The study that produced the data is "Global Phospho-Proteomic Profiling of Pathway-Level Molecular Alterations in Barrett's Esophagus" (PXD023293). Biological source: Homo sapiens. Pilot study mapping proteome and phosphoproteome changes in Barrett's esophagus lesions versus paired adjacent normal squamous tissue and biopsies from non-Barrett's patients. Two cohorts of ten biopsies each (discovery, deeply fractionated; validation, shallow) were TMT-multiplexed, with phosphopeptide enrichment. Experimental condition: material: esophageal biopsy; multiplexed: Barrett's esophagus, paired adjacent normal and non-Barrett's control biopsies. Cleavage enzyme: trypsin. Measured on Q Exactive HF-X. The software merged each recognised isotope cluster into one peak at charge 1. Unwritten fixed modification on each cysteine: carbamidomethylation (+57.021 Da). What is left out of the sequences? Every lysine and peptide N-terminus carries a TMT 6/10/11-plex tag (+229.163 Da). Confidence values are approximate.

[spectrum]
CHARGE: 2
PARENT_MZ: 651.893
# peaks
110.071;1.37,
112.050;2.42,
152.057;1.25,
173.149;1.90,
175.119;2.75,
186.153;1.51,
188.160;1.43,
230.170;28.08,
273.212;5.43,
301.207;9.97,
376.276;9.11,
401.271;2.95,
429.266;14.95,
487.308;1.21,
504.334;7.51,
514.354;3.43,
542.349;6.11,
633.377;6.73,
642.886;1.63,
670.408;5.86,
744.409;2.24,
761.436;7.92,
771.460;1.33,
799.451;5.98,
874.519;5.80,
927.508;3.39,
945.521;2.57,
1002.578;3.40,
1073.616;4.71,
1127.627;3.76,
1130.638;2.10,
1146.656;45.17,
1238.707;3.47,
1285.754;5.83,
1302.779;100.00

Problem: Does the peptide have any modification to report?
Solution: No.

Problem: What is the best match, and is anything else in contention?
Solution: AQIQEQK
Conf.: near certain

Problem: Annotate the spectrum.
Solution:
376.276: y1
504.334: y2
633.377: y3
761.436: y4
874.519: y5
1002.578: y6
301.207: b1
429.266: b2
542.349: b3
670.408: b4
799.451: b5
927.508: b6
487.308: y2-NH3
744.409: y4-NH3
273.212: a1
401.271: a2
514.354: a3
771.460: a5
642.886: precursor-H2O²⁺
1302.779: precursor
230.170: cleaved tag